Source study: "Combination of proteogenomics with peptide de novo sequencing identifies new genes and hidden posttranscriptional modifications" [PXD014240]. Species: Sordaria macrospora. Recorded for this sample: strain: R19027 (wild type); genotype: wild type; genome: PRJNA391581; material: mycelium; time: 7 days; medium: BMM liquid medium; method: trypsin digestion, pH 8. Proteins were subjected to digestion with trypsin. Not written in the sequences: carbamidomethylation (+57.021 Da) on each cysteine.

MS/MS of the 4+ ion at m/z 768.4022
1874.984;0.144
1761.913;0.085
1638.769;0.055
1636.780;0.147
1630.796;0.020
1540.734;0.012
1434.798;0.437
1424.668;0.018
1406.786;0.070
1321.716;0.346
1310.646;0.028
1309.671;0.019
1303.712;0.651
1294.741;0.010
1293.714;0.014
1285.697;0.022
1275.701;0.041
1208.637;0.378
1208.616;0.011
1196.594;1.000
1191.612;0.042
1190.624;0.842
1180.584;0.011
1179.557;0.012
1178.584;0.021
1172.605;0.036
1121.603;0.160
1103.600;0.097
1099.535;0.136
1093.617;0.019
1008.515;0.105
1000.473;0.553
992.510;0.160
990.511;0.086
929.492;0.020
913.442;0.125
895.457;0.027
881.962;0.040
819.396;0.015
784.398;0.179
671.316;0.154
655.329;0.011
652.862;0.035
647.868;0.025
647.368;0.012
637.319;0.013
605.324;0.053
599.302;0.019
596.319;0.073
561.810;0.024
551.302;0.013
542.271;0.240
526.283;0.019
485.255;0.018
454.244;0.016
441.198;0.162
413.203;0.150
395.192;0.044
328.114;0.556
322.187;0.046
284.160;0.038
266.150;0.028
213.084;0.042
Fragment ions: 322.187 -> y2 +FR, 485.255 -> y3 +Y, 542.271 -> y4 +G, 671.316 -> y5 +E, 784.398 -> y6 +L, 913.442 -> y7 +E, 1000.473 -> y8 +S, 1099.535 -> y9 +V, 1196.594 -> y10 +P, 1309.671 -> y11 +L, 1636.780 -> y14 +PDD, 551.302 -> b5, 454.244 -> b9²⁺, 1008.515 -> b10 +T, 1121.603 -> b11 +L, 1208.637 -> b12 +S, 1321.716 -> b13 +L, 1434.798 -> b14 +I, 1761.913 -> b17 +PDD, 1874.984 -> b18 +L, 1178.584 -> y10-H2O, 1179.557 -> y10-NH3, 990.511 -> b10-H2O, 1103.600 -> b11-H2O, 1190.624 -> b12-H2O, 1191.612 -> b12-NH3, 1303.712 -> b13-H2O, 929.492 -> b18-NH3²⁺, 266.150 -> internal-PVS-H2O, 284.160 -> internal-PVS, 328.114 -> internal-PDD, 413.203 -> internal-PVSE, 441.198 -> internal-IPDD, 526.283 -> internal-PVSEL, 637.319 -> internal-PDDLPV, 655.329 -> internal-PVSELE
ID: HGSRLPATSTLSLIPDDLPVSELEGYFR
Match confidence: 99%
PTMs: none; Molecular formula: C137H216N36O44; Calculated mass: 3069.5771 Da; Mass error: +0.8 ppm; Intensity explained: 88%; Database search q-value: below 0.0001; From protein: CNH domain-containing protein (SMACR_02300, A0A8S9A1D7); Protein positions: 978-1005; Protein's organism: Sordaria macrospora; Precursor neutral mass: 3069.580 Da; Order not fixed by the main ion series: H1-L5, P6-S9, P15-D17, F27-R28